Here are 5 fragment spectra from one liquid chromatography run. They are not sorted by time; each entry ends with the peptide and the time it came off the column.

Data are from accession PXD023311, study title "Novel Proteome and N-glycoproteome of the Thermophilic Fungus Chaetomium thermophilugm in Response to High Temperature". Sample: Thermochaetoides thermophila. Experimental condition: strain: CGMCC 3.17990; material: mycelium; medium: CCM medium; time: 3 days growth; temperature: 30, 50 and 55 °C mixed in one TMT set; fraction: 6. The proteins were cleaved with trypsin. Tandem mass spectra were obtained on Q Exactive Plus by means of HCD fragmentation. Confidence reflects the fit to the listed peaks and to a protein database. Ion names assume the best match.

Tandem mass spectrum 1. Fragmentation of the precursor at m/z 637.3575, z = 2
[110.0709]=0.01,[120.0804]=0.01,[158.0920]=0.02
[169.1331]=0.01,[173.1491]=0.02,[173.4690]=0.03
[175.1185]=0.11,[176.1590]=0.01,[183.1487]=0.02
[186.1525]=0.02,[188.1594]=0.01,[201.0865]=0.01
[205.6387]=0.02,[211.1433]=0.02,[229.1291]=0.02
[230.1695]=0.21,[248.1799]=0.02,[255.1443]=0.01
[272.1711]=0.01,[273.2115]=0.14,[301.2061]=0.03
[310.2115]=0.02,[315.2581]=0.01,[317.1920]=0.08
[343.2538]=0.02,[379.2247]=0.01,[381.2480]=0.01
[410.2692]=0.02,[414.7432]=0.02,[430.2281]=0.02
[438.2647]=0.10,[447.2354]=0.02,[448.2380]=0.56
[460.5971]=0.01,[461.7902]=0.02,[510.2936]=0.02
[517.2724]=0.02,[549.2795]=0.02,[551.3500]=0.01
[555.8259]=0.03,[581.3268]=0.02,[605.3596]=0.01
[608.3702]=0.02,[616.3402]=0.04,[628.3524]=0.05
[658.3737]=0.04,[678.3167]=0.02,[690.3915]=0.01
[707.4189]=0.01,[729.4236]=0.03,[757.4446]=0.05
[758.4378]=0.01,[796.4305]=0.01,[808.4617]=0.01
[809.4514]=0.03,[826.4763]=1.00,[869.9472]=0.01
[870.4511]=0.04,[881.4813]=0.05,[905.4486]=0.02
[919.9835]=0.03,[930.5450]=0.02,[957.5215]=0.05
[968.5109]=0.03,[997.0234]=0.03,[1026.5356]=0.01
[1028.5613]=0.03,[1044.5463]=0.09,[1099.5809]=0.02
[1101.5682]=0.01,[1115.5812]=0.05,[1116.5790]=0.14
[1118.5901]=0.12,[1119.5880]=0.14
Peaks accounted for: 175.12 -> y1, 317.19 -> y3, 517.27 -> y5, 616.34 -> y6, 729.42 -> y7, 826.48 -> y8, 448.24 -> b1, 658.37 -> b3, 757.44 -> b4, 957.52 -> b6, 1028.56 -> b7, 158.09 -> y1-NH3, 229.13 -> y2-NH3, 808.46 -> y8-H2O, 809.45 -> y8-NH3, 628.35 -> precursor-H2O 2+, 183.15 -> internal PI-CO, 201.09 -> internal AE, 211.14 -> internal PI, 310.21 -> internal PIV, 381.25 -> internal PIVA, 510.29 -> internal PIVAE, 581.33 -> internal PIVAEA, 230.17 -> tag ion
Rank 1: [TMT6plex]-W[Dioxidation]PIVAEAAR
Est. probability: 0.90
tR = 16.6 min

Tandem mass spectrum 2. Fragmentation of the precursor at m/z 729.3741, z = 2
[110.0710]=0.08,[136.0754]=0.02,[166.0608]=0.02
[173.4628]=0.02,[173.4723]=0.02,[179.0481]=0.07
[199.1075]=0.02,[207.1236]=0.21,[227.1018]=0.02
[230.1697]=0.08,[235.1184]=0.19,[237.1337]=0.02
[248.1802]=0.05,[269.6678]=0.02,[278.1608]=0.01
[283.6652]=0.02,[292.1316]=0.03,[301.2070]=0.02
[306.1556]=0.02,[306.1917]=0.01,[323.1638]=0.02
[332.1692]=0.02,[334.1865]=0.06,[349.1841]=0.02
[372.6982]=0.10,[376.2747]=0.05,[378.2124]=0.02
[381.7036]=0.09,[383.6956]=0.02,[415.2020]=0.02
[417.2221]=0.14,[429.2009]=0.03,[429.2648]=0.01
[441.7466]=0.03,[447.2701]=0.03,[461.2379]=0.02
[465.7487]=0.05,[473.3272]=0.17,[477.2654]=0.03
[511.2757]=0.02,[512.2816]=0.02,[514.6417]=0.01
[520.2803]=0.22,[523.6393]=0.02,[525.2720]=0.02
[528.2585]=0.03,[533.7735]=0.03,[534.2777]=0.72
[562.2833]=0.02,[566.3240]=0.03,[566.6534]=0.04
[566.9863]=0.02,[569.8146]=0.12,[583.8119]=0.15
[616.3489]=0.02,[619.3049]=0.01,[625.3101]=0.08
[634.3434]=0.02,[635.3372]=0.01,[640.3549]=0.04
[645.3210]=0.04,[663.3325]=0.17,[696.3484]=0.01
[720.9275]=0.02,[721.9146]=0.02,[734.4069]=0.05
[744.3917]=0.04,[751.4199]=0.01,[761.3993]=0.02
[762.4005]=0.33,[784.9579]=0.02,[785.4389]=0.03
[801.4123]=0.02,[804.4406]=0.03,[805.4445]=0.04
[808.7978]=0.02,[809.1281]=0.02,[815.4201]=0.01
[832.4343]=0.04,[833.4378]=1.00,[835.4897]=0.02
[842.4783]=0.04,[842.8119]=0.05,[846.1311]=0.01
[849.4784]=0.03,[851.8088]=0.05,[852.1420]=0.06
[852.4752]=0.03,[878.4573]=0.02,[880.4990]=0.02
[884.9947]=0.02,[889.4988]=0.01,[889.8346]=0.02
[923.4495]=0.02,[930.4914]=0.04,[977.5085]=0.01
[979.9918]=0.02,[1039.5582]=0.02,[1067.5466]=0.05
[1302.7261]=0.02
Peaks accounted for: 179.05 -> y1, 292.13 -> y2, 528.26 -> y4, 625.31 -> y5, 696.35 -> y6, 301.21 -> b1, 461.24 -> b2, 562.28 -> b3, 663.33 -> b4, 762.40 -> b5, 833.44 -> b6, 930.49 -> b7, 1067.55 -> b8, 534.28 -> b8 2+, 583.81 -> b9 2+, 640.35 -> b10 2+, 878.46 -> y8-H2O, 645.32 -> b4-H2O, 744.39 -> b5-H2O, 815.42 -> b6-H2O, 525.27 -> b8-H2O 2+, 635.34 -> a4, 734.41 -> a5, 805.44 -> a6, 1039.56 -> a8, 207.12 -> internal PH-CO, 235.12 -> internal PH, 237.13 -> internal HV, 306.16 -> internal APH, 334.19 -> internal PHV, 447.27 -> internal PHVL, 110.07 -> imm H, 230.17 -> tag ion
Rank 1: [TMT6plex]-AC[Carbamidomethyl]TTVAPHVLC[Carbamidomethyl]
Est. probability: 0.99
tR = 16.7 min

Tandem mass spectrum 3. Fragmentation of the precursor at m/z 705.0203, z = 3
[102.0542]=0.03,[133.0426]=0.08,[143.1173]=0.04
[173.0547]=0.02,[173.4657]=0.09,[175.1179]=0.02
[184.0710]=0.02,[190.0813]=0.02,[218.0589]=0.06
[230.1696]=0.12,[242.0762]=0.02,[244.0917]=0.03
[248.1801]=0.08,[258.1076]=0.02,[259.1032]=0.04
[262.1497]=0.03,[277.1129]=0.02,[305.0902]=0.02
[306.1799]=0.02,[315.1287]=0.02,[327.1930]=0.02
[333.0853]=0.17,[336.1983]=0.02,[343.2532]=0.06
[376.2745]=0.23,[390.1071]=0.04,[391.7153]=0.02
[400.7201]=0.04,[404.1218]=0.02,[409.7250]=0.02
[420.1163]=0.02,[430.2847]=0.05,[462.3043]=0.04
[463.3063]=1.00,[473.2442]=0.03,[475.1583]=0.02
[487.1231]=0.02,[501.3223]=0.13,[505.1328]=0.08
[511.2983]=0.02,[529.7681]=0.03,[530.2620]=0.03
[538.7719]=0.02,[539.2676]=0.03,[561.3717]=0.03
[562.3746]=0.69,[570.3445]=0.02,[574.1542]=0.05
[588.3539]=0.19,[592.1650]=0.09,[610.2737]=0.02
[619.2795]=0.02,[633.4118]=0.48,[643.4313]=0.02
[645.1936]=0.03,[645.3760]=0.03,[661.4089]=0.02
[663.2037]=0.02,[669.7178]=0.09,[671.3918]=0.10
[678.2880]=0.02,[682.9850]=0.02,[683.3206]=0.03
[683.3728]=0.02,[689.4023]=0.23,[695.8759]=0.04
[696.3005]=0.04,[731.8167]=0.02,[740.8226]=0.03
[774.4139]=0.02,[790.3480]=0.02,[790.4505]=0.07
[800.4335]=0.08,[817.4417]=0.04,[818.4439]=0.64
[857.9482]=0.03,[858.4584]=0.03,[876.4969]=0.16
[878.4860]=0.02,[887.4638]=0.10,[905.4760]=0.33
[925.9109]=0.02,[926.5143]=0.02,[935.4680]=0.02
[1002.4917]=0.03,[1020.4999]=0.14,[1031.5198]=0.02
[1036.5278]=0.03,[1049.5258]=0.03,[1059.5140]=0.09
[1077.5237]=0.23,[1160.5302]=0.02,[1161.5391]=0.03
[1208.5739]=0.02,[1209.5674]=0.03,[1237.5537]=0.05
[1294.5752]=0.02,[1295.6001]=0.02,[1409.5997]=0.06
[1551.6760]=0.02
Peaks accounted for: 376.27 -> y1, 463.31 -> y2, 562.37 -> y3, 633.41 -> y4, 876.50 -> y7, 1036.53 -> y8, 1208.57 -> y10, 1295.60 -> y11, 343.25 -> b1, 430.28 -> b2, 501.32 -> b3, 588.35 -> b4, 689.40 -> b5, 818.44 -> b6, 905.48 -> b7, 1020.50 -> b8, 1077.52 -> b9, 1237.55 -> b10, 1294.58 -> b11, 1409.60 -> b12, 1551.68 -> b14, 570.34 -> b4-H2O, 671.39 -> b5-H2O, 800.43 -> b6-H2O, 887.46 -> b7-H2O, 1002.49 -> b8-H2O, 1059.51 -> b9-H2O, 661.41 -> a5, 790.45 -> a6, 1049.53 -> a9, 173.05 -> internal N[Deamidated]G, 218.06 -> internal GC[Carbamidomethyl], 244.09 -> internal GDA, 258.11 -> internal DAA, 315.13 -> internal GDAA, 333.09 -> internal N[Deamidated]GC[Carbamidomethyl], 390.11 -> internal N[Deamidated]GC[Carbamidomethyl]G, 404.12 -> internal C[Carbamidomethyl]GDA, 420.12 -> internal SN[Deamidated]GC[Carbamidomethyl], 102.05 -> imm E, 133.04 -> imm C(cam), 230.17 -> tag ion
Rank 1: [TMT6plex]-LSASTESN[Deamidated]GC[Carbamidomethyl]GDAAVSK[TMT6plex]
Est. probability: 0.99
tR = 14.9 min

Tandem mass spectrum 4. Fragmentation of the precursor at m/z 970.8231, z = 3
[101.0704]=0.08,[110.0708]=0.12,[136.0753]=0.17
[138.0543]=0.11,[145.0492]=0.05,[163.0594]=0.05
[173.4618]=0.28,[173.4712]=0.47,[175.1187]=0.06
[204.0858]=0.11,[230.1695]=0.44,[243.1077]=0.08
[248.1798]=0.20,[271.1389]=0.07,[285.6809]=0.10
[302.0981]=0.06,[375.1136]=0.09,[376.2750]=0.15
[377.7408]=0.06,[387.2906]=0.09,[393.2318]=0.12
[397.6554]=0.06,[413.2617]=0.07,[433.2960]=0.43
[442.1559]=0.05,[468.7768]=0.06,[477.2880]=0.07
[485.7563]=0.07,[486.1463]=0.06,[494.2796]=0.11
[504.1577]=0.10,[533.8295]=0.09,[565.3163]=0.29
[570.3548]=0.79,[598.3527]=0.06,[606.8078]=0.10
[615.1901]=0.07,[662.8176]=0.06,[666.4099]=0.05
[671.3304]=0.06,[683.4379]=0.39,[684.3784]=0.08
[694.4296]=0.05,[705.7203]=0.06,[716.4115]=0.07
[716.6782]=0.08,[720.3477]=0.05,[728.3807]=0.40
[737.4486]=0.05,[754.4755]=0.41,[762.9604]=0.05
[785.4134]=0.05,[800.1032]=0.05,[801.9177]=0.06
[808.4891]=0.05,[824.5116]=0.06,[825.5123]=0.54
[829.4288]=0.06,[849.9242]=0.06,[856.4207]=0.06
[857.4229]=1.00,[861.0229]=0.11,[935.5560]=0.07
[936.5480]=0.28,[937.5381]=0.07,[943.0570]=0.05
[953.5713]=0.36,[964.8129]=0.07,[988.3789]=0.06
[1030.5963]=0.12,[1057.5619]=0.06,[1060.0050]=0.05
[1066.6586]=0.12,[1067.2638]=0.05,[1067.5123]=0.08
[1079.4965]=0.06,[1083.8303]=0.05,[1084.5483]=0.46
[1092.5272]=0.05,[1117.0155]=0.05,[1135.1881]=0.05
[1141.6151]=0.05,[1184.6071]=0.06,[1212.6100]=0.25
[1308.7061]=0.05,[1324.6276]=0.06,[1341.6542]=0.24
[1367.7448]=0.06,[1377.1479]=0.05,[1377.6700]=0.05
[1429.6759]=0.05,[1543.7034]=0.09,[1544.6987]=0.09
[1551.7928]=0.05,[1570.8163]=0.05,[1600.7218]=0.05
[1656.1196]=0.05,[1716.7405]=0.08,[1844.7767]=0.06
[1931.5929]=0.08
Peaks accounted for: 376.28 -> y1, 570.35 -> y2, 285.68 -> y2 2+, 683.44 -> y3, 754.48 -> y4, 377.74 -> y4 2+, 825.51 -> y5, 413.26 -> y5 2+, 953.57 -> y6, 477.29 -> y6 2+, 1066.66 -> y7, 533.83 -> y7 2+, 598.35 -> y8 2+, 1367.74 -> y10, 684.38 -> y10 2+, 849.92 -> y13 2+, 393.23 -> b1, 494.28 -> b2, 565.32 -> b3, 728.38 -> b4, 857.42 -> b5, 1084.55 -> b7, 1212.61 -> b8, 1341.65 -> b9, 1543.70 -> b11, 1600.72 -> b12, 666.41 -> y3-NH3, 737.45 -> y4-NH3, 808.49 -> y5-NH3, 936.55 -> y6-NH3, 468.78 -> y6-NH3 2+, 1551.79 -> y12-H2O, 1067.51 -> b7-NH3, 1324.63 -> b9-NH3, 829.43 -> a5, 1184.61 -> a8, 964.81 -> precursor-H2O 3+, 243.11 -> internal NQ, 271.14 -> internal QAA, 302.10 -> internal GDE, 375.11 -> internal SDGD, 101.07 -> imm Q, 110.07 -> imm H, 136.08 -> imm Y, 230.17 -> tag ion, 1544.70 -> b11 isotope
Rank 1: [TMT6plex]-YTAYELNQESDGDEIQAALH[Carbamidomethyl]K[TMT6plex]
Est. probability: 0.90
tR = 24.4 min

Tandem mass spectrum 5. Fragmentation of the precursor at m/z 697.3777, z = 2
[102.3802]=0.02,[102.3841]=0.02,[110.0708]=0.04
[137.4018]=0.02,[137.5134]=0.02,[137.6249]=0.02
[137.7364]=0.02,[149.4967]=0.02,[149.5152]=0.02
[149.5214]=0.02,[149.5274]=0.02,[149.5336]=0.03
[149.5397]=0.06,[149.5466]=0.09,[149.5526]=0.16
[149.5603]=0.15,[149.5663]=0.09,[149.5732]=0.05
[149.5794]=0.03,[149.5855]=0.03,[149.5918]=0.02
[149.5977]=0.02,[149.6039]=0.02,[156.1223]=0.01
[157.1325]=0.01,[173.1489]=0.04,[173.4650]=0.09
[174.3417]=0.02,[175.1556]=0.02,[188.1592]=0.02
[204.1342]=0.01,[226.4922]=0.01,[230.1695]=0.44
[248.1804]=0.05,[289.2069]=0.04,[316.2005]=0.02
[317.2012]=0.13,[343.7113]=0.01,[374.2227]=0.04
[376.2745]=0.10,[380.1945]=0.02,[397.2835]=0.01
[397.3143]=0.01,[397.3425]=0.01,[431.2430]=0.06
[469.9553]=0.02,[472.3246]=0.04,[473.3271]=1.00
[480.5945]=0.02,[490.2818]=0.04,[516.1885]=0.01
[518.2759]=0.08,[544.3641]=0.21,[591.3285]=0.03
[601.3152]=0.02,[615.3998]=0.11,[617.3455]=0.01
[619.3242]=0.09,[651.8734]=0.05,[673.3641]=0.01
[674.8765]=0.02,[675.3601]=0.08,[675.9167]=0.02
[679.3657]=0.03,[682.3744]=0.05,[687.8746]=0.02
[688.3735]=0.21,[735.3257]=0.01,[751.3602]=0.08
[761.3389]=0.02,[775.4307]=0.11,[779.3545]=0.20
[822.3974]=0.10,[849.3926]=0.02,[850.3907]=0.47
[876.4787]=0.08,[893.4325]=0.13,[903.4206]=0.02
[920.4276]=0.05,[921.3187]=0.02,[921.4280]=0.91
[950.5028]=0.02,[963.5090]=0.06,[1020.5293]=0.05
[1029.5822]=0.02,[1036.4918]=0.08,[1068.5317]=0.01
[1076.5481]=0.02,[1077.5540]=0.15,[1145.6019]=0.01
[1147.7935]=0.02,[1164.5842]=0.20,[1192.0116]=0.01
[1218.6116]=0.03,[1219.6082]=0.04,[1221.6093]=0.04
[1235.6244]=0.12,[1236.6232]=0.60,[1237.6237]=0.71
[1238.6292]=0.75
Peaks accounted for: 376.27 -> y1, 473.33 -> y2, 544.36 -> y3, 615.40 -> y4, 775.43 -> y5, 876.48 -> y6, 963.51 -> y7, 1020.53 -> y8, 1077.55 -> y9, 317.20 -> b1, 374.22 -> b2, 431.24 -> b3, 518.28 -> b4, 619.32 -> b5, 779.35 -> b6, 850.39 -> b7, 921.43 -> b8, 601.32 -> b5-H2O, 761.34 -> b6-H2O, 903.42 -> b8-H2O, 289.21 -> a1, 490.28 -> a4, 591.33 -> a5, 751.36 -> a6, 822.40 -> a7, 893.43 -> a8, 688.37 -> precursor-H2O 2+, 230.17 -> tag ion
Rank 1: [TMT6plex]-SGGSTC[Carbamidomethyl]AAPK[TMT6plex]
Est. probability: 0.99
tR = 8.1 min